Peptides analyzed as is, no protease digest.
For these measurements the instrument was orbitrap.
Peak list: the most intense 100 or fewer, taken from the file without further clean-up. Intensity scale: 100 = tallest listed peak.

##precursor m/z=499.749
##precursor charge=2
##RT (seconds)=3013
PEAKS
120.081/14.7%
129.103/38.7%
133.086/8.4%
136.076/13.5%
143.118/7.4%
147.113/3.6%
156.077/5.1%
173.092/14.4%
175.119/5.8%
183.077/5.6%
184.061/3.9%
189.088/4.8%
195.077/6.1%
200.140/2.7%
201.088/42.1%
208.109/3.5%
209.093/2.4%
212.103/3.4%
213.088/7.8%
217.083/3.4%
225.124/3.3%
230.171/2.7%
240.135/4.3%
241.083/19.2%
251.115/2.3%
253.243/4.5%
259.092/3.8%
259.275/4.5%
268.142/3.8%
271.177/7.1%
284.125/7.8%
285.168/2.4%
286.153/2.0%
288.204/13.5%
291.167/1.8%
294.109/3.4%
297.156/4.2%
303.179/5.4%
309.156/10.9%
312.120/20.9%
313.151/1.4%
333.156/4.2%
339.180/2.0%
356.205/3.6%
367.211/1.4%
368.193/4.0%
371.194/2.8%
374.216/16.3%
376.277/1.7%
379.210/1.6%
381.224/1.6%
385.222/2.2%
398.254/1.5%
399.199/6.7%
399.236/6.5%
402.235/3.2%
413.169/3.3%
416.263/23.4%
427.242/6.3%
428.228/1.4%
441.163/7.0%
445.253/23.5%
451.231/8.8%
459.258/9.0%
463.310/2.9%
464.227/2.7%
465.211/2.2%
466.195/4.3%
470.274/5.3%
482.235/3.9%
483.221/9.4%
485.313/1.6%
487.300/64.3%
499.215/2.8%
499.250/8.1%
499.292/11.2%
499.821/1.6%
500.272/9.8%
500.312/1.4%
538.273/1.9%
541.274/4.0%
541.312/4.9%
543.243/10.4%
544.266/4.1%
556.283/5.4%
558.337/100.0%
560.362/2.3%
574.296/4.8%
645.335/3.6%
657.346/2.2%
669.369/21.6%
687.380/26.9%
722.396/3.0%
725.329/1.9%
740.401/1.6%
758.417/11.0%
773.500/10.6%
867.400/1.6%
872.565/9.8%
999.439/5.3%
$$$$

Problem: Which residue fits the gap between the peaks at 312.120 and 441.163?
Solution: The step is 129.043; glutamate (E) has residue mass 129.043 and matches it.

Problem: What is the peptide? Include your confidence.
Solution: {"[-17.0265]-QEAEAAQRL": "confident, 99%"}

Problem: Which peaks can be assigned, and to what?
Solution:
173.092,internal EA-CO
183.077,internal EA-H2O
201.088,internal EA
213.088,a2+
241.083,b2+
271.177,y2-NH3+
284.125,a3+
285.168,internal QR
288.204,y2+
294.109,b3-H2O+
312.120,b3+
356.205,internal AQR
398.254,y3-H2O+
399.236,y3-NH3+
413.169,a4+
416.263,y3+
427.242,internal AAQR
441.163,b4+
470.274,y4-NH3+
487.300,y4+
541.312,y5-NH3+
558.337,y5+
669.369,y6-H2O+
687.380,y6+
740.401,y7-H2O+
758.417,y7+
867.400,b8+

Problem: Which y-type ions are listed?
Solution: y2, y3, y4, y5, y6 and y7.

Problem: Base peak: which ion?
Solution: The signal at m/z 558.337 is annotated y5+: the last 5 residues (AAQRL), charge 1+.